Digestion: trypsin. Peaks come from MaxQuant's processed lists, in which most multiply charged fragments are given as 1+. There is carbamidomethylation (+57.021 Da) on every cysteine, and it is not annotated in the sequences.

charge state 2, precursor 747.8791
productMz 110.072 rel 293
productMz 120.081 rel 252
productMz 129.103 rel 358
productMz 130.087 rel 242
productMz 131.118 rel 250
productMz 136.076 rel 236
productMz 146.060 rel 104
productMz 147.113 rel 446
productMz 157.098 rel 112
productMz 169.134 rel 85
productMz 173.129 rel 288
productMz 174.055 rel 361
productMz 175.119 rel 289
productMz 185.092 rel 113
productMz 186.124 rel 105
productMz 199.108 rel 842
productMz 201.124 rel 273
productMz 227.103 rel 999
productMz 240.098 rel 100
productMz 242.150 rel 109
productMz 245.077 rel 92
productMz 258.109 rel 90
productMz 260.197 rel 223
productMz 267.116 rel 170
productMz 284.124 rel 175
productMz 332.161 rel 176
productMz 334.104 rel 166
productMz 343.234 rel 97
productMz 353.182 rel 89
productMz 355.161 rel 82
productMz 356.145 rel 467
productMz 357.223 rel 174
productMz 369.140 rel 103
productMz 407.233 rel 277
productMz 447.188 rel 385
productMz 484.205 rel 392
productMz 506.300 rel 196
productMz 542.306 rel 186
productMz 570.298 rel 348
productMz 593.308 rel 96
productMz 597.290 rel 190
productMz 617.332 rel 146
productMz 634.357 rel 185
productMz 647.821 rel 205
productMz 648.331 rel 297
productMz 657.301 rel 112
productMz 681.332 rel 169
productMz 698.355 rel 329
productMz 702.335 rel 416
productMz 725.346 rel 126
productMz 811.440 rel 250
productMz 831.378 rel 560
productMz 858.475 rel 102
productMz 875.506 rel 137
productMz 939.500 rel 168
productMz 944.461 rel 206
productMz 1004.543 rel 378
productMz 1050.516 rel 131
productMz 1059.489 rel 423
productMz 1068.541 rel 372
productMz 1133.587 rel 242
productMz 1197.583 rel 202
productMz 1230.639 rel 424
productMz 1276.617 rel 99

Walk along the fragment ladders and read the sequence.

For the precursor at m/z 747.8791 in charge state 2+, the neutral mass is 1493.744 Da.

The y series is read from the C-terminus and starts from water plus a proton (19.018):
y1 147.113: +128.095 = K
y2 260.197: +113.084 = L/I
y3 407.233: +147.036 = M(+15.99)
y4 570.298: +163.065 = Y
y5 698.355: +128.057 = Q
y6 811.440: +113.085 = L/I
y7 939.500: +128.060 = Q
y8 1068.541: +129.041 = E
y9 1197.583: +129.042 = E
What remains between the final y ion and the whole peptide (MH+)? 297.17 = a stretch that the mass alone does not identify

What the steps support is {297.17}EEQLQYM(+15.99)LK; they leave the rest open. Read L as L or I.

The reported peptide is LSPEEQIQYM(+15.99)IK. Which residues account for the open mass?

- LSP: calculated 297.169, observed 297.17
Calculated mass 1493.744 Da; observed 1493.744 Da.

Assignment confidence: very high, 99%
Ion assignments:
129.103 → y1-H2O+
130.087 → y1-NH3+
136.076 → Imm-Y
147.113 → y1+
173.129 → a2+
201.124 → b2+
260.197 → y2+
343.234 → y3-CH4SO+
356.145 → int(PEE)
407.233 → y3+
484.205 → int(PEEQ)
506.300 → y4-CH4SO+
570.298 → y4+
597.290 → int(PEEQI)
634.357 → y5-CH4SO+
647.821 → y10++
681.332 → y5-NH3+
698.355 → y5+
725.346 → int(PEEQIQ)
811.440 → y6+
939.500 → y7+
1004.543 → y8-CH4SO+
1068.541 → y8+
1133.587 → y9-CH4SO+
1197.583 → y9+
1230.639 → y10-CH4SO+
1276.617 → y10-H2O+